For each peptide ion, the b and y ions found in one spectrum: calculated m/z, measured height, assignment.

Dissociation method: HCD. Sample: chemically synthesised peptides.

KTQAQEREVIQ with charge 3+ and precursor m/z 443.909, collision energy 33
147.076;100 y1
230.150;4 b2
260.160;6 y2
279.156;1 b5++
358.208;2 b3
421.728;5 b7++
429.246;2 b4
486.249;64 b8++
486.759;26 y8++
488.271;1 y4
535.783;86 b9++
550.788;1 y9++
557.304;1 b5
592.325;18 b10++
644.373;1 y5
686.347;1 b6
773.415;1 y6
971.490;3 b8
972.511;1 y8
1070.559;6 b9

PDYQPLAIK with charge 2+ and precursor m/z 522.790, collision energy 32
147.113;30 y1
213.087;70 b2
260.197;18 y2
331.234;21 y3
376.150;25 b3
444.318;4 y4
474.263;1 y8++
504.209;38 b4
541.371;100 y5
601.262;6 b5
669.429;8 y6
714.346;7 b6
785.383;19 b7
832.493;49 y7
898.467;3 b8
947.520;66 y8

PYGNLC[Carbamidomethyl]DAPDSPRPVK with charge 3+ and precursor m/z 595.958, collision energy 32
147.113;12 y1
246.181;2 y2
261.123;15 b2
298.698;3 y5++
318.145;9 b3
342.214;16 y6++
343.234;6 y3
432.188;33 b4
448.253;58 y8++
483.772;15 y9++
541.285;3 y10++
545.272;21 b5
596.388;15 y5
621.301;9 y11++
677.843;4 y12++
683.420;44 y6
705.302;5 b6
734.864;3 y13++
763.375;26 y14++
798.447;25 y7
820.329;40 b7
844.907;15 y15++
891.367;7 b8
895.500;100 y8
966.537;14 y9
1081.564;12 y10
1103.446;2 b10
1241.594;7 y11

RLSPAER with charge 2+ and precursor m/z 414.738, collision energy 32
175.119;100 y1
357.224;20 b3
525.314;31 b5
559.283;38 y5
654.357;36 b6
672.367;39 y6

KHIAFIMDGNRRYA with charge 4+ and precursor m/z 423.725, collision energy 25
225.645;4 b4++
266.161;3 b2
299.179;5 b5++
328.156;4 y8+++
355.721;4 b6++
365.850;5 y9+++
368.696;14 y6++
379.245;4 b3
414.873;2 y10+++
426.210;21 y7++
450.282;5 b4
478.755;1 b8++
491.730;100 y8++
521.933;1 y13+++
548.272;38 y9++
597.351;12 b5
621.806;23 y10++
657.325;4 y11++
710.435;3 b6